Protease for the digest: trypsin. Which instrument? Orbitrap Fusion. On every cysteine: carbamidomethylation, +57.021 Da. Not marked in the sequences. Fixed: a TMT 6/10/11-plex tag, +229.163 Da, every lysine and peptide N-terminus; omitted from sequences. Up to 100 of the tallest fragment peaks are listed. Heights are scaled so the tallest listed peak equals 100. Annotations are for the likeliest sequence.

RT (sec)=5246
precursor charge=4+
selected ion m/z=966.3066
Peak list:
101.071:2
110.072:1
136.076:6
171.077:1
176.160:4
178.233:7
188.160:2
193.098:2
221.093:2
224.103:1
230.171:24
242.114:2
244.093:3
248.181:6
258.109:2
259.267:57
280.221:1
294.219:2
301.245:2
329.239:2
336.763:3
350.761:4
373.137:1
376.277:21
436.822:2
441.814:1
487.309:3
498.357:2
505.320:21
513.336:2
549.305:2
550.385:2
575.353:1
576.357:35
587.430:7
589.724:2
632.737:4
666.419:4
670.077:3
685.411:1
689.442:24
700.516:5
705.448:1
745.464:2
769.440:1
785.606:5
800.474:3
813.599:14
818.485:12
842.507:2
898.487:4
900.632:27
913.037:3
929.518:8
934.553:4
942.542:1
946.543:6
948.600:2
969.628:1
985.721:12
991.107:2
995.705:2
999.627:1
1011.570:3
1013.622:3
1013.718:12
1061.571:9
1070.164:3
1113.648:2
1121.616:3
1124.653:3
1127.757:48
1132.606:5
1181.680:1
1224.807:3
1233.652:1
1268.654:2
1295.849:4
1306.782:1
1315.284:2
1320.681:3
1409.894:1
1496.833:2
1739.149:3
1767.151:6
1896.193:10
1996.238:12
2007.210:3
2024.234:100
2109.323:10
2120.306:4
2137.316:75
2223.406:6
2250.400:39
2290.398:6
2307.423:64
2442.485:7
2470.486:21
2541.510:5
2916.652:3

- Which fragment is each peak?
  101.071 [Q immonium], 136.076 [Y immonium], 230.171 [intact tag], 294.219 [b1++], 350.761 [b2++], 373.137 [DQE internal], 376.277 [y1+], 441.814 [b4-H2O++], 487.309 [y2-H2O+], 498.357 [b5-H2O++], 505.320 [y2+], 576.357 [y3+], 587.430 [b1+], 589.724 [b10+++], 632.737 [b11+++], 689.442 [y4+], 700.516 [b2+], 705.448 [b9++], 769.440 [PANKE internal], 785.606 [a3+], 800.474 [y5-H2O+], 813.599 [b3+], 818.485 [y5+], 898.487 [PANKEE internal], 900.632 [b4+], 929.518 [y6-NH3+], 934.553 [b20+++], 946.543 [y6+], 948.600 [b11++], 985.721 [a5+], 995.705 [b5-H2O+], 1013.718 [b5+], 1061.571 [y7+], 1127.757 [b6+], 1132.606 [y8+], 1224.807 [b7+], 1233.652 [y9+], 1295.849 [b8+], 1306.782 [b18-NH3++], 1315.284 [b18++], 1320.681 [y10+], 1409.894 [b9+], 1739.149 [a10+], 1767.151 [b10+], 1896.193 [b11+], 2007.210 [b12-H2O+], 2120.306 [b13-H2O+], 2290.398 [b15-H2O+], 2916.652 [b21+]

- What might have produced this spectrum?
  KIISINPANKEEIIGYASTADQELAEK, 0.99
Further peaks fit a co-eluting peptide: LLNDHLGEM(+15.99)LPIVYTPTVGTAIQR/3 at m/z 966.20, with 685.411 [b4+], 942.542 [y9+], 1121.616 [b8+], 1268.654 [b9+]